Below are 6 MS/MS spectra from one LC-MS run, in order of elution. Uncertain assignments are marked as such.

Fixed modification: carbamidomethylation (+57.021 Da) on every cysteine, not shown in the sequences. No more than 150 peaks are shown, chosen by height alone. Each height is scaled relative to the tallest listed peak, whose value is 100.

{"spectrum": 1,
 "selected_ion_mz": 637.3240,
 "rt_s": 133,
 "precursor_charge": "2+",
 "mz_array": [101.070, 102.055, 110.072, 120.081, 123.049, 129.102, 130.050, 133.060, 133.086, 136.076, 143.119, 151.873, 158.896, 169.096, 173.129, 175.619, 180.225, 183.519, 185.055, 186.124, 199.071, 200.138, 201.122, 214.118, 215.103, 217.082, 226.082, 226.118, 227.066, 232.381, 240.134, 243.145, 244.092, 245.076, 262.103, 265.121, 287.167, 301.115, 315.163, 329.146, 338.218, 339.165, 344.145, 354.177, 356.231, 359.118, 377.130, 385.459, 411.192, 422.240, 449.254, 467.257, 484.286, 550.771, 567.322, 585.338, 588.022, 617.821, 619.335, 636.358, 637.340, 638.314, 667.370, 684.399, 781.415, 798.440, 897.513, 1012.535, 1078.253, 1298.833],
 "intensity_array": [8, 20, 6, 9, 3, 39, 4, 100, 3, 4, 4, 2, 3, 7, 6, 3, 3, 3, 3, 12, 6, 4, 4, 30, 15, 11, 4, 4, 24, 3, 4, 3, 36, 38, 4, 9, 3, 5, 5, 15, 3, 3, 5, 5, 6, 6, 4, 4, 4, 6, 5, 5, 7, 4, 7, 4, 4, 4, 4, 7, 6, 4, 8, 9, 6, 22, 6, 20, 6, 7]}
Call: KNLQTVNVDEN (0.99)
Elemental formula: C52H88N16O21
Calculated mass: 1272.6310 Da
Intensity explained: 64%
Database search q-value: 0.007
Protein match: Large ribosomal subunit protein eL31 (Rpl31, P62900)
Taxon: Mus musculus
Neutral mass: 1272.633 Da
Residues the ladder does not order: K1-N2
Peak annotations:
  133.06 y(1)
  245.08 y(2)-17
  244.09 y(2)-18
  214.12 internal VN
  798.44 b(7)
  1012.54 b(9)
  102.06 immonium E
  329.15 internal NVD
  215.10 internal VD
  186.12 internal VN-28
  684.40 b(6)
  101.07 immonium Q
  667.37 b(6)-17
  567.32 b(5)-18
  484.29 b(4)
  173.13 internal TV-28
  781.42 b(7)-17
  897.51 b(8)
  359.12 y(3)-18
  356.23 b(3)
  344.15 internal VDE
  449.25 b(8)^2+
  315.16 internal TVN
  467.26 b(4)-17
  262.10 y(2)
  585.34 b(5)
  201.12 internal TV
  377.13 y(3)
  226.12 b(2)-17
  338.22 b(3)-18
  243.15 b(2)

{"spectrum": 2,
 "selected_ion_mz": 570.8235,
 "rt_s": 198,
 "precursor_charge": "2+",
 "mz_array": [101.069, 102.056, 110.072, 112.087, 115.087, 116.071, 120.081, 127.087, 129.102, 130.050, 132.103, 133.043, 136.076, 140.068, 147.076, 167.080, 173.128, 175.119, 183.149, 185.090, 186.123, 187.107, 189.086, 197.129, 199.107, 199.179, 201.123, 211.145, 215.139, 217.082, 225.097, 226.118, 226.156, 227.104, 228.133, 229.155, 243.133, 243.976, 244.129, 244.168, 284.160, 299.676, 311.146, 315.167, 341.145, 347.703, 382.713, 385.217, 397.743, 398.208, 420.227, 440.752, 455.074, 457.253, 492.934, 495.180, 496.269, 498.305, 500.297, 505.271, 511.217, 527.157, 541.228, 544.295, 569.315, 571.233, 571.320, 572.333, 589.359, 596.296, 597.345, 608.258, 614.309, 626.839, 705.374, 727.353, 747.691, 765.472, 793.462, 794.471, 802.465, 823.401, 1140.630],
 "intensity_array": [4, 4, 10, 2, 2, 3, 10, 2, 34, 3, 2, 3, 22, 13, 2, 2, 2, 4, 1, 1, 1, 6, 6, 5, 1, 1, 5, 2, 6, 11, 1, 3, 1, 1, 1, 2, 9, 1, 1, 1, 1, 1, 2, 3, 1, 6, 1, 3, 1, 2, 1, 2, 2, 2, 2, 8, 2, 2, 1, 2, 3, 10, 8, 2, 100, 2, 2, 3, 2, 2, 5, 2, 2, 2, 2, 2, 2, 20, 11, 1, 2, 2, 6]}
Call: no confident match
Neutral mass: 1139.632 Da

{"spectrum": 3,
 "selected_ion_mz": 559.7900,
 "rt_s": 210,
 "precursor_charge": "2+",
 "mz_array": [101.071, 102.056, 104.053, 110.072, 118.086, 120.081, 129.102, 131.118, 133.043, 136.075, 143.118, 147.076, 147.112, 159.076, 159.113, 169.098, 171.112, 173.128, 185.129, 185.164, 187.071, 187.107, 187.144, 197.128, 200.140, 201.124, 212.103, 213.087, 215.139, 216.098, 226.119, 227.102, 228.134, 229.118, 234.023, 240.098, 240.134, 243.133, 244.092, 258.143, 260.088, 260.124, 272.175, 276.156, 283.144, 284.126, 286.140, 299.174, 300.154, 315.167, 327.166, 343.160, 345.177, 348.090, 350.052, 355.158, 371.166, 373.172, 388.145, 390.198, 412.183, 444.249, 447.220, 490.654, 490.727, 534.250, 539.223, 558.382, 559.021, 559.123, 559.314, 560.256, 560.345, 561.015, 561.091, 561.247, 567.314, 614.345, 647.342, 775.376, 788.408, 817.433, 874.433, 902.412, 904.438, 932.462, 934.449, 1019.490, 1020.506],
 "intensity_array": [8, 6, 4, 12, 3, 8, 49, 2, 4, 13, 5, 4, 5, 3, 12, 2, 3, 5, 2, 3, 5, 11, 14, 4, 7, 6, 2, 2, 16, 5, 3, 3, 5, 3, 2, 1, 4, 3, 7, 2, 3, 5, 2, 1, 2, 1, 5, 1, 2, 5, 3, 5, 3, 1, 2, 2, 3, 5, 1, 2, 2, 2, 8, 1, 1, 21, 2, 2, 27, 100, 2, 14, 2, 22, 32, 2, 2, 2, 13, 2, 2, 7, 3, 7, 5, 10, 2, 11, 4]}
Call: VSDGLLSGNEK (0.90)
Elemental formula: C46H79N13O19
Calculated mass: 1117.5615 Da
Intensity explained: 29%
Neutral mass: 1117.565 Da
Residues the ladder does not order: G4-L5
Peak annotations:
  129.10 y(1)-18
  534.25 y(5)
  647.34 y(6)
  159.11 a(2)
  1019.49 y(10)
  187.11 b(2)
  932.46 y(9)
  447.22 y(4)
  817.43 y(8)
  102.06 immonium E
  373.17 y(3)-17
  315.17 y(6)-18^2+
  147.11 y(1)
  286.14 internal DGL
  260.09 internal SDG
  169.10 b(2)-18
  390.20 y(3)
  567.31 b(6)-18
  258.14 y(2)-18
  284.13 b(3)-18
  388.15 internal SGNE
  276.16 y(2)

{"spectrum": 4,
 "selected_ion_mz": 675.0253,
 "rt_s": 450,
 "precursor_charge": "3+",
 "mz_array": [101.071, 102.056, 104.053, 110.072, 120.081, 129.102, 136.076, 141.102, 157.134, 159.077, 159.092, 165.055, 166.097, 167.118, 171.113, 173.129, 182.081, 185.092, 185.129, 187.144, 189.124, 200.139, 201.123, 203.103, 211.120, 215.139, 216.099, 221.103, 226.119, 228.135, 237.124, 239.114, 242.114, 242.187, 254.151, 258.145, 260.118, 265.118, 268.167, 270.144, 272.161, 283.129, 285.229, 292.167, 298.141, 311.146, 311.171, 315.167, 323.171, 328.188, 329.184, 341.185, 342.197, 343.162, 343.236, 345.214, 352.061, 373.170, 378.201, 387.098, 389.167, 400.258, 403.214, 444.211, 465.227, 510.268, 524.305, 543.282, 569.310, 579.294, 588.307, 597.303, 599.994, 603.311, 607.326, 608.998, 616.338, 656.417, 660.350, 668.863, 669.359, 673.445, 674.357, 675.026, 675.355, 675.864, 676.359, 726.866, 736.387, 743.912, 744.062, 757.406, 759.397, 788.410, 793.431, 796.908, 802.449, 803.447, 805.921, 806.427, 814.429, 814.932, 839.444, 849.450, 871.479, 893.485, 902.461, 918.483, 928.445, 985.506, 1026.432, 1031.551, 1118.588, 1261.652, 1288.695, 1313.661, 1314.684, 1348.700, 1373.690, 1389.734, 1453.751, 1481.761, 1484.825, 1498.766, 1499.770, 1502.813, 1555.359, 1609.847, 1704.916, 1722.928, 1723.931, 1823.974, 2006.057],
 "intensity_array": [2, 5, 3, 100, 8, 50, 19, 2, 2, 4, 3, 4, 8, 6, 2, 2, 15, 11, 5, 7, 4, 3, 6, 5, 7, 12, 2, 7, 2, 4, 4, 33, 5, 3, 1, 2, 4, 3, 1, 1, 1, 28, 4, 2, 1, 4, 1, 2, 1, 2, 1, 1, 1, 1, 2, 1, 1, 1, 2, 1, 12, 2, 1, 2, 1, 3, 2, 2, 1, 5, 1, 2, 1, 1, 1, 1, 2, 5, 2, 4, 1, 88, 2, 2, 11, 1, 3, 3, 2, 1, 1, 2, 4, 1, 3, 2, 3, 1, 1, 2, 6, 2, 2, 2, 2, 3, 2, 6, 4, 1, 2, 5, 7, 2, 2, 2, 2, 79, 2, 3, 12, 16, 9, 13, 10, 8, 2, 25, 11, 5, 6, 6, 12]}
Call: HTTGLSLNNERLYKLTY (0.99)
Elemental formula: C90H143N25O28
Calculated mass: 2022.0534 Da
Intensity explained: 43%
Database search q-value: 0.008
Protein match: Microsomal triglyceride transfer protein large subunit (Mttp, O08601)
Taxon: Mus musculus
Neutral mass: 2022.054 Da
Residues the ladder does not order: H1-T2, T3-L5, L7-L12
Peak annotations:
  110.07 immonium H
  239.11 b(2)
  283.13 y(2)
  1609.85 b(14)-18
  136.08 immonium Y
  1481.76 b(13)-18
  182.08 y(1)
  215.14 internal LT
  185.09 internal TT-18
  187.14 internal LT-28
  211.12 a(2)
  221.10 b(2)-18
  1723.93 b(15)-17
  201.12 internal LS
  814.43 b(14)^2+
  1823.97 b(16)-18
  1722.93 b(15)-18
  102.06 immonium E
  203.10 internal TT
  579.29 b(6)-18
  668.86 b(12)^2+
  228.14 internal LN
  159.08 internal TG
  242.19 internal KL
  265.12 y(2)-18
  200.14 internal LN-28
  510.27 b(5)
  171.11 internal GL
  660.35 b(12)-17^2+
  173.13 internal LS-28
  315.17 internal SLN
  597.30 b(6)
  343.24 internal KLT
  806.43 b(8)-18
  814.93 b(14)^2+ M+1
  258.15 internal GLS
  757.41 y(12)^2+
  378.20 y(3)-18
  675.03 parent^3+
  524.31 y(4)
  292.17 internal YK
  272.16 internal TGL
  254.15 internal TGL-18
  603.31 b(11)-18^2+
  805.92 b(14)-17^2+
  669.36 b(12)^2+ M+1

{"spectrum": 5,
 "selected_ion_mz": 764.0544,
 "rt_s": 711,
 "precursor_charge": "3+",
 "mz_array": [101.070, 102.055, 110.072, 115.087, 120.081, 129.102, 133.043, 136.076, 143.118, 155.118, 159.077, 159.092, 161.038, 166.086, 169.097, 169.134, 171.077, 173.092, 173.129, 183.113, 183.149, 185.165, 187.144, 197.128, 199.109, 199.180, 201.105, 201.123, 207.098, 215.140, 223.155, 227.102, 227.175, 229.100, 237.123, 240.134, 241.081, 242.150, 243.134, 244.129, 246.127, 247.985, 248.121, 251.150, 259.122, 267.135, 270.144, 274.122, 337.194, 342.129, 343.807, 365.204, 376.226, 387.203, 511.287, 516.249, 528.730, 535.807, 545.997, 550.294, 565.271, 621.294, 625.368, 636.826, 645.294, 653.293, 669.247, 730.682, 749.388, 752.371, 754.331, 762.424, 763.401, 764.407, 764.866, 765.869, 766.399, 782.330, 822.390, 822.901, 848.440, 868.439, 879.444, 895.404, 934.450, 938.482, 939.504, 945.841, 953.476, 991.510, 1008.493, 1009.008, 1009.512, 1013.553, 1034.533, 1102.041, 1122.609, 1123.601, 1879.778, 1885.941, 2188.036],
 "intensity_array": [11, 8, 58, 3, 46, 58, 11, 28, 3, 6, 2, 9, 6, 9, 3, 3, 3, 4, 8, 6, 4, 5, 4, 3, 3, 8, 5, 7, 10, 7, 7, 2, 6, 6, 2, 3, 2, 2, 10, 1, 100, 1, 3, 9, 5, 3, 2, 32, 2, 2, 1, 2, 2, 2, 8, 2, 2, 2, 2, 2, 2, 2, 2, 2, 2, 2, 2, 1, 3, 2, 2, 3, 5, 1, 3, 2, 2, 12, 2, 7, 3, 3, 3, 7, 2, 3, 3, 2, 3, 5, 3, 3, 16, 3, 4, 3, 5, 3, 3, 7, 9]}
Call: CIIEESGEHIIAGAGELHLEI (0.90)
Elemental formula: C99H160N26O34S
Calculated mass: 2289.1311 Da
Intensity explained: 38%
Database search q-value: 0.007
Protein match: Elongation factor 2 (Eef2, P58252)
Taxon: Mus musculus
Neutral mass: 2289.141 Da
Residues the ladder does not order: C1-I2, S6-I10, G13-L17, H18-I21
Peak annotations:
  246.13 a(2)
  110.07 immonium H
  274.12 b(2)
  1009.51 y(10)
  133.04 a(1)
  243.13 y(2)-18
  102.06 immonium E
  511.29 y(4)
  1885.94 y(18)-18
  991.51 y(10)-18
  1122.61 y(11)
  1009.01 y(19)^2+
  938.48 y(9)
  387.20 b(3)
  516.25 b(4)
  645.29 b(5)
  242.15 internal IAG

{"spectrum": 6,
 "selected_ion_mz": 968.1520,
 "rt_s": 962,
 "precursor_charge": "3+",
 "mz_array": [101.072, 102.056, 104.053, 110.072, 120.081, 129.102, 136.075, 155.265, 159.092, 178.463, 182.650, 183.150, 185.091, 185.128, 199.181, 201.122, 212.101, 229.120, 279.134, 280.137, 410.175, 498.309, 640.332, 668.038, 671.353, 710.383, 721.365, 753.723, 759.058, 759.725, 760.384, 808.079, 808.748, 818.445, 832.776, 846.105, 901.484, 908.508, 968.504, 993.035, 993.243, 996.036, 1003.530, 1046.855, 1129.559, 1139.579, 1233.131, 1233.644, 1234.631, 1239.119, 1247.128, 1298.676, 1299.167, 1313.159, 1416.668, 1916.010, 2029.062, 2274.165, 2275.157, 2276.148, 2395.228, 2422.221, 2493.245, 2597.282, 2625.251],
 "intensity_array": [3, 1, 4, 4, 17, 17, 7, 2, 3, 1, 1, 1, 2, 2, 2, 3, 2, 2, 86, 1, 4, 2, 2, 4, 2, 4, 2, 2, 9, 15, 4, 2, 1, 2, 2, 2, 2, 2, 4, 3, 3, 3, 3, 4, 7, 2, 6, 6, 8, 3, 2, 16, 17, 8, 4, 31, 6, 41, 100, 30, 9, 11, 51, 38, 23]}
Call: DLLRPDVVLETAWRHNIMDFAMPY (0.90)
Elemental formula: C132H200N34O36S2
Calculated mass: 2901.4306 Da
Intensity explained: 57%
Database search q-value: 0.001
Neutral mass: 2901.434 Da
Residues the ladder does not order: D1-L2, L3-R4, P5-D6, L9-H15, M18-D19, P23-Y24
Peak annotations:
  2275.16 b(19)
  279.13 y(2)
  2493.25 b(21)
  1916.01 b(16)
  2276.15 b(19) M+1
  120.08 immonium F
  2422.22 b(20)
  136.08 immonium Y
  1129.56 b(19)-17^2+
  2029.06 b(17)
  710.38 b(6)
  410.18 y(3)
  110.07 immonium H
  104.05 immonium M
  159.09 immonium W
  201.12 a(2)
  901.48 b(15)^2+
  908.51 b(8)
  1247.13 b(21)^2+
  229.12 b(2)
  498.31 b(4)
  102.06 immonium E
  280.14 y(2) M+1

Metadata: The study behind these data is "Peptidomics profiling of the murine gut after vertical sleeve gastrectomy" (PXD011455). This one is from Mus musculus. The study asks whether raised plasma GLP-1 and PYY after bariatric surgery come from changes in gut hormone production. Peptides were profiled in stomach, intestinal regions and pancreas of mice after vertical sleeve gastrectomy or sham surgery. Sample conditions: extract: 80% acetonitrile supernatant, HLB solid phase extraction, reduced and alkylated peptides. No enzymatic digestion preceded the measurement of these peptides. Which instrument? Q Exactive.